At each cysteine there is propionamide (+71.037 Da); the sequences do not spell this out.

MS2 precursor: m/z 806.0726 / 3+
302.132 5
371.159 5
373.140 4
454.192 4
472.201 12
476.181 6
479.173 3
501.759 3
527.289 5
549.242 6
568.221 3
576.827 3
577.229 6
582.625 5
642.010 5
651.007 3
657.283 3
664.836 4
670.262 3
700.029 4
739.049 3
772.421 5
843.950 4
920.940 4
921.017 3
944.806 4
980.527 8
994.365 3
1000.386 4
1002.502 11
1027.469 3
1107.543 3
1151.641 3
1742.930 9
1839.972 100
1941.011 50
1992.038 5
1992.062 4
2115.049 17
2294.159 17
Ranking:
#1 SDVCTPGGTTIYGLHALEQGGLR	0.90
PTMs: only the fixed ones
Chemical formula: C103H166N30O35S
Monoisotopic mass: 2415.1853 Da
Share of listed intensity explained: 59%
Backbone bonds with an ion: 6 of 22
Protein: Pyrroline-5-carboxylate reductase 3 (PYCR3, Q53H96)
Position in protein: 232-254
Fragment matches: [(302.132, "b3"), (476.181, "b4"), (577.229, "b5"), (772.421, "y7"), (980.527, "y9"), (1027.469, "b20-H2O++"), (1742.930, "y17"), (1839.972, "y18"), (1941.011, "y19"), (2115.049, "y20")]

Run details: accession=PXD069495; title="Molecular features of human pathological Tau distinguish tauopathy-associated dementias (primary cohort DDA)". The analysed material came from Homo sapiens. Conditions of this sample: material: cerebral cortex; clinical group: chronic traumatic encephalopathy; extract: sarkosyl-insoluble fraction. Proteolysis: trypsin. Acquired on timsTOF Pro.